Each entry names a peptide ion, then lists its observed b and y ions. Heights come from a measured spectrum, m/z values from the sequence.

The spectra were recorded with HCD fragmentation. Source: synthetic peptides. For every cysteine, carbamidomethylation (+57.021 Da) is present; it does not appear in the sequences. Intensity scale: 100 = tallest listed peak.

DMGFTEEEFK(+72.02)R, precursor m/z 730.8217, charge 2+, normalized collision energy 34
175.119 | 42 [y1]
247.075 | 40 [b2]
304.096 | 48 [b3]
375.235 | 9 [y2]
451.165 | 2 [b4]
522.303 | 21 [y3]
552.212 | 2 [b5]
651.346 | 26 [y4]
780.389 | 45 [y5]
909.431 | 45 [y6]
1010.479 | 100 [y7]
1157.547 | 17 [y8]
1214.569 | 54 [y9]

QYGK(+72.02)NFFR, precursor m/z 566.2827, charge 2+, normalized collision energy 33
175.119 | 84 [y1]
322.187 | 23 [y2]
349.151 | 7 [b3]
469.256 | 23 [y3]
583.299 | 71 [y4]
783.415 | 14 [y5]
840.436 | 100 [y6]
1003.500 | 28 [y7]

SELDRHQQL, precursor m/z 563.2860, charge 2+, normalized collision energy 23
217.082 | 12 [b2]
260.160 | 15 [y2]
330.166 | 2 [b3]
388.219 | 8 [y3]
433.709 | 14 [b7^2+]
445.193 | 7 [b4]
455.249 | 30 [y7^2+]
497.739 | 100 [b8^2+]
519.770 | 3 [y8^2+]
525.278 | 5 [y4]
601.294 | 7 [b5]
681.379 | 8 [y5]
738.353 | 26 [b6]
796.406 | 11 [y6]
866.411 | 33 [b7]
909.490 | 14 [y7]

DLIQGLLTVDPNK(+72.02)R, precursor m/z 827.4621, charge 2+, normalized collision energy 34
175.119 | 10 [y1]
229.118 | 21 [b2]
342.202 | 7 [b3]
375.235 | 2 [y2]
470.261 | 1 [b4]
489.278 | 1 [y3]
527.282 | 8 [b5]
586.331 | 100 [y4]
640.366 | 3 [b6]
701.358 | 11 [y5]
800.426 | 9 [y6]
901.474 | 24 [y7]
1014.558 | 23 [y8]
1127.642 | 5 [y9]
1184.663 | 21 [y10]
1312.722 | 7 [y11]

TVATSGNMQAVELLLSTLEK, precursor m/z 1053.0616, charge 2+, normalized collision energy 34
147.113 | 51 [y1]
201.123 | 100 [b2]
272.160 | 50 [b3]
490.287 | 24 [y4]
577.319 | 52 [y5]
690.403 | 54 [y6]
803.487 | 56 [y7]
916.571 | 22 [y8]
1045.614 | 67 [y9]
1144.682 | 49 [y10]
1215.719 | 57 [y11]
1343.778 | 36 [y12]

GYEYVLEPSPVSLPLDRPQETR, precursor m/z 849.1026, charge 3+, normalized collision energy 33
175.119 | 6 [y1]
221.092 | 18 [b2]
276.167 | 11 [y2]
350.135 | 18 [b3]
393.714 | 3 [y6^2+]
405.209 | 1 [y3]
513.198 | 6 [b4]
556.296 | 3 [y9^2+]
612.266 | 3 [b5]
612.838 | 2 [y10^2+]
630.321 | 6 [y5]
725.350 | 2 [b6]
754.415 | 6 [y13^2+]
786.422 | 13 [y6]
797.931 | 4 [y14^2+]
846.457 | 100 [y15^2+]
854.393 | 1 [b7]
910.979 | 18 [y16^2+]
967.521 | 45 [y17^2+]
1017.055 | 15 [y18^2+]
1098.587 | 6 [y19^2+]
1111.585 | 3 [y9]
1163.108 | 1 [y20^2+]